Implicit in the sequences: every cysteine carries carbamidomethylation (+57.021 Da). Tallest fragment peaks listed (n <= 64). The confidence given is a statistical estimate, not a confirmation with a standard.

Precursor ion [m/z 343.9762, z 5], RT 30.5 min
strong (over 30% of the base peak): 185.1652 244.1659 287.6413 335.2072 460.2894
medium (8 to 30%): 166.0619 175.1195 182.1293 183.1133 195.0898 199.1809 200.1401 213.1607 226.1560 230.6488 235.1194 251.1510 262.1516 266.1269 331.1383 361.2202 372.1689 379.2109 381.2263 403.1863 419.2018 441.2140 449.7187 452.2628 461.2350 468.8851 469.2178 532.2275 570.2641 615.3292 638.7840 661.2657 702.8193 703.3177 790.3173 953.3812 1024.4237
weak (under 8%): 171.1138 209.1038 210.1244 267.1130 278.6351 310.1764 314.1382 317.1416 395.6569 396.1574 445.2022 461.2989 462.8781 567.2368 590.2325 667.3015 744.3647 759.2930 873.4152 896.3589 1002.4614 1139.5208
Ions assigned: {"244.1659": "y2", "381.2263": "y3", "452.2628": "y4", "615.3292": "y5", "744.3647": "y6", "873.4152": "y7", "1002.4614": "y8", "1139.5208": "y9", "570.2641": "y9^2", "638.7840": "y10^2", "667.3015": "y11^2", "445.2022": "y11^3", "702.8193": "y12^2", "468.8851": "y12^3", "213.1607": "b2", "226.1560": "y2-H2O", "185.1652": "a2", "266.1269": "internal AGH", "372.1689": "internal YAH", "403.1863": "internal AGHH", "469.2178": "internal YAHP", "703.3177": "y12^2 iso1"}
Proposed sequence: VLVAGHHEEEYAHPK 99%
PTMs: none; Chemical formula: C77H114N22O23; Monoisotopic mass: 1714.8427 Da; Mass error: +1.1 ppm; Intensity explained: 40%; Bond coverage: 12 of 14

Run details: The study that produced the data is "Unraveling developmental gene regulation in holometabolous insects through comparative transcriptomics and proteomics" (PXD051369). Source organism: Bombyx mori. Protease: trypsin. Mass spectrometer Orbitrap Exploris 480, fragmentation HCD.